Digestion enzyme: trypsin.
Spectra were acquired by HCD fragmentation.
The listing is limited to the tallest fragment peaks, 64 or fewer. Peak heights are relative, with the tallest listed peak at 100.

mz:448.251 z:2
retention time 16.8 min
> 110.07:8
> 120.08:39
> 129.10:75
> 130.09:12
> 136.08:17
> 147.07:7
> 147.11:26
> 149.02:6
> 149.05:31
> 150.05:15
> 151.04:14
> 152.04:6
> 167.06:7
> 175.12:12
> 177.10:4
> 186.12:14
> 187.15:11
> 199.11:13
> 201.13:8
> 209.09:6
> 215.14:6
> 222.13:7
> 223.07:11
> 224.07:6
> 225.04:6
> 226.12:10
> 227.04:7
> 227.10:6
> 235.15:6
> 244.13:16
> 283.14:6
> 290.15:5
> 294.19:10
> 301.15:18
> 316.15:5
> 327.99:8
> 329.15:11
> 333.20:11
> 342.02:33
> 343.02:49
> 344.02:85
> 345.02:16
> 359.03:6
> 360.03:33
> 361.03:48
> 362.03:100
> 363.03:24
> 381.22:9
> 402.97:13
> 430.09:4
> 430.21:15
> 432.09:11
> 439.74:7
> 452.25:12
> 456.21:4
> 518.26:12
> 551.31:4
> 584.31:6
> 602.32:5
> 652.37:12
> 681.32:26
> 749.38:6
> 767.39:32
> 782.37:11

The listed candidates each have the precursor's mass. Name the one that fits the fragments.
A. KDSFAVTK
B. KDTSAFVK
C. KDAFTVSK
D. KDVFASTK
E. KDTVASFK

(E)
Looking at matched b and y ions, we get 5 for A, 6 for B, 5 for C, 5 for D and 10 for E.

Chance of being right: 0.99
What each peak is: {"F immonium": 120.08, "y(1)-H2O": 129.10, "y(1)-NH3": 130.09, "y(1)": 147.11, "b(2)-H2O": 226.12, "b(2)-NH3": 227.10, "b(2)": 244.13, "y(2)": 294.19, "y(3)": 381.22, "prec-NH3²⁺": 439.74, "y(4)": 452.25, "y(5)": 551.31, "b(6)-H2O": 584.31, "b(6)": 602.32, "y(6)": 652.37, "b(7)": 749.38, "y(7)": 767.39}